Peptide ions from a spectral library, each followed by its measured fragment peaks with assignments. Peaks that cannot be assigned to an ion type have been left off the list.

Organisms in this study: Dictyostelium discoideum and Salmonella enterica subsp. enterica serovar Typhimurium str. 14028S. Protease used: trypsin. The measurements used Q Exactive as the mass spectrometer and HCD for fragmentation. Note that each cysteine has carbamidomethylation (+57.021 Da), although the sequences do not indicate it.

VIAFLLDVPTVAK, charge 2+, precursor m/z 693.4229
120.08 34 imm(F)
129.10 11 y1-H2O+
130.09 3 y1-NH3+
147.11 9 y1+
181.10 3 internal-PT-H2O
185.13 8 internal-IA
185.16 100 a2+
191.12 14 internal-AF-CO
199.11 4 internal-PT
200.14 14 y2-H2O+
201.12 3 y2-NH3+
213.16 85 b2+
218.15 12 y2+
219.11 25 internal-AF
233.16 11 internal-FL-CO
261.16 12 internal-FL
280.16 10 internal-VPT-H2O
284.20 53 b3+
298.17 9 internal-VPT
312.15 11 internal-DVP
317.22 11 y3+
332.20 38 internal-IAF
342.20 7 internal-LLD
369.21 9 internal-PTVA
403.27 16 a4+
431.26 16 b4+
445.28 12 internal-IAFL
489.27 3 internal-FLLD
497.30 8 y5-H2O+
515.32 87 y5+
544.34 3 b5+
614.38 31 y6+
729.41 40 y7+
842.49 51 y8+
955.58 31 y9+
1102.64 20 y10+
1173.68 25 y11+
How sure: 99%

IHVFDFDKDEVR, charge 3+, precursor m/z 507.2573
110.07 78 imm(H)
120.08 100 imm(F)
175.12 30 y1+
209.14 34 internal-HV-CO
223.15 18 a2+
235.11 13 internal-FD-CO
237.13 32 internal-HV
251.15 76 b2+
263.10 15 internal-FD
274.19 38 y2+
315.16 6 y5-NH3++
323.68 19 y5++
350.22 18 b3+
362.17 9 internal-VFD
381.19 11 y6++
403.23 20 y3+
454.73 35 y7++
469.56 83 y11+++
499.23 16 internal-HVFD
512.24 21 y8++
518.26 59 y4+
585.77 43 y9++
612.30 5 b5+
635.31 35 y10++
646.36 27 y5+
908.44 16 y7+
1023.47 24 y8+
1170.53 16 y9+
How sure: 99%